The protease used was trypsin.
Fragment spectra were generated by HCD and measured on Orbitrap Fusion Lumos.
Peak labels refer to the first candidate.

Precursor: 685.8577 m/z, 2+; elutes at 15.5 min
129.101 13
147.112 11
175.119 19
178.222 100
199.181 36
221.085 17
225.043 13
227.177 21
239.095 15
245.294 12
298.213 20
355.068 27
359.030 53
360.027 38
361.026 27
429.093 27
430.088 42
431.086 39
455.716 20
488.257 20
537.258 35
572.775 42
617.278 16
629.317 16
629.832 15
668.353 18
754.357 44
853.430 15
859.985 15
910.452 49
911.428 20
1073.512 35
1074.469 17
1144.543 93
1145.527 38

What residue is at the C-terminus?
Arginine (R)

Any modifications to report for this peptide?
No, there is none to report.

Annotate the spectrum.
175.119 is y1 +R, 617.278 is y5, 754.357 is y6 +H, 853.430 is y7 +V, 910.452 is y8 +G, 455.716 is y8^2, 1073.512 is y9 +Y, 537.258 is y9^2, 1144.543 is y10 +A, 572.775 is y10^2, 629.317 is y11^2 +I, 227.177 is b2 +II, 298.213 is b3 +A, 199.181 is a2

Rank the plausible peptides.
IIAYGVHESPER (high, 99%)

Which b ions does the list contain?
b2 and b3.

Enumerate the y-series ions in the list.
y1, y5, y6, y7, y8, y9, y10 and y11.

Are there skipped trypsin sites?
Missed cleavages: none.